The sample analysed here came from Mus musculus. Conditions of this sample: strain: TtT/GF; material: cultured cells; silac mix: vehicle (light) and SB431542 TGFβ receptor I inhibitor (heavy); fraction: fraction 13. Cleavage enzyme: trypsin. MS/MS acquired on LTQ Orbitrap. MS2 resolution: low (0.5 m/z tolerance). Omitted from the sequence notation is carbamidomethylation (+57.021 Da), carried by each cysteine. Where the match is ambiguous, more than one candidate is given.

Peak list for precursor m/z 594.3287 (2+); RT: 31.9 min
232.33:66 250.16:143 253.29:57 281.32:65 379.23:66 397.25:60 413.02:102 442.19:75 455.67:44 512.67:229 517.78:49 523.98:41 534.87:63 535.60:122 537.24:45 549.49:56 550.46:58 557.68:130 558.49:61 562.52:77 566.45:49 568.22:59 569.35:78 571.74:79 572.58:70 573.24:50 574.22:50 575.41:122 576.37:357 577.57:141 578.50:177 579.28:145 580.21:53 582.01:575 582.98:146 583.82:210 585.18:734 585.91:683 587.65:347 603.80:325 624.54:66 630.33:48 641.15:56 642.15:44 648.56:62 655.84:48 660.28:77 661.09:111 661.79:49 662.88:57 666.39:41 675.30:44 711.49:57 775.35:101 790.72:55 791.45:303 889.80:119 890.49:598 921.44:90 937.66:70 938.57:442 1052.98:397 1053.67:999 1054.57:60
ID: K[Label:13C(6)]YVSQYYPK[Label:13C(6)]
Est. probability: 99%
Close rivals: n/a
PTMs: a heavy SILAC label on K1 and a heavy SILAC label on K9; Mass error: +0.3 ppm; Share of listed intensity explained: 42%; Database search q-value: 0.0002; Protein: Heterochromatin protein 1-binding protein 3 (Hp1bp3, Q3TEA8); Residues: 283-291; Organism: Mus musculus; Observed mass: 1186.643 Da; Residues whose order the peaks leave open: S4-Q5, P8-K9
Peak identities:
mz,ion
250.16,y2
281.32,b2-NH3
379.23,b3-H2O
397.25,b3
413.02,y3
576.37,y4
577.57,y4 M+1
585.18,prec-H2O++
775.35,b6
791.45,y6
890.49,y7
921.44,b7-NH3
938.57,b7
1053.67,y8
1054.57,y8 M+1